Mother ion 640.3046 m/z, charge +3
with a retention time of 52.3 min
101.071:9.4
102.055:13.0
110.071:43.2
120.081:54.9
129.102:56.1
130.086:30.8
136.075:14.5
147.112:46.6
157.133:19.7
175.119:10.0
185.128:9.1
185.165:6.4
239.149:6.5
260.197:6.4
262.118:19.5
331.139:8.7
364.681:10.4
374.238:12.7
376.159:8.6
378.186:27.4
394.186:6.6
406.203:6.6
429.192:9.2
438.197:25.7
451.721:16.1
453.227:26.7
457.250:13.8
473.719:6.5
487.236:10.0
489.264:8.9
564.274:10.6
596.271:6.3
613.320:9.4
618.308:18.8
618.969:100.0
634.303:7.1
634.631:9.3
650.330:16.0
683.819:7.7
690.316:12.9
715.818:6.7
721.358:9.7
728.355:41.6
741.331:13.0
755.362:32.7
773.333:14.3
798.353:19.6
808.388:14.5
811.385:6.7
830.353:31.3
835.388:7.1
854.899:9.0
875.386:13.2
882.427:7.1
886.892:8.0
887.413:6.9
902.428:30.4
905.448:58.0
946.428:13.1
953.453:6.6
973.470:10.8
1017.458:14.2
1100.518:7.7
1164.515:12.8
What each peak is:
| m/z | ion |
|---|---|
| 147.112 | y_1 +K |
| 260.197 | y_2 +L |
| 374.238 | y_3 +N |
| 489.264 | y_4 +D |
| 618.308 | y_5 +E |
| 755.362 | y_6 +H |
| 378.186 | y_6++ |
| 902.428 | y_7 +F |
| 451.721 | y_7++ |
| 973.470 | y_8 +A |
| 487.236 | y_8++ |
| 596.271 | y_10++ +M[Oxidation]A |
| 613.320 | b_5 |
| 728.355 | b_6 +D |
| 364.681 | b_6++ |
| 875.386 | b_7 +M[Oxidation] |
| 438.197 | b_7++ |
| 946.428 | b_8 +A |
| 473.719 | b_8++ |
| 1017.458 | b_9 +A |
| 1164.515 | b_10 +F |
| 715.818 | b_12++ +HE |
| 773.333 | b_13++ +D |
| 830.353 | b_14++ +N |
| 886.892 | b_15++ +L |
| 129.102 | y_1-H2O |
| 130.086 | y_1-NH3 |
| 564.274 | y_10-CH4SO++ |
| 239.149 | b_2-NH3 |
| 120.081 | b_2-NH3++ |
| 811.385 | b_7-CH4SO |
| 429.192 | b_7-H2O++ |
| 882.427 | b_8-CH4SO |
| 618.969 | p-CH4SO+++ |
| 634.303 | p-H2O+++ |
| 634.631 | p-NH3+++ |
| 102.055 | imm E |
| 110.071 | imm H |
Top candidate: VRDLEDM[Oxidation]AAFHEDNLK
Match probability: 99%
Mods: oxidation on M7
Calculated monoisotopic mass: 1917.8891 Da
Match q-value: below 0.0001

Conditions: The specimen is from Marchantia polymorpha. The proteins had been digested by trypsin. Acquisition: HCD on Q Exactive Plus.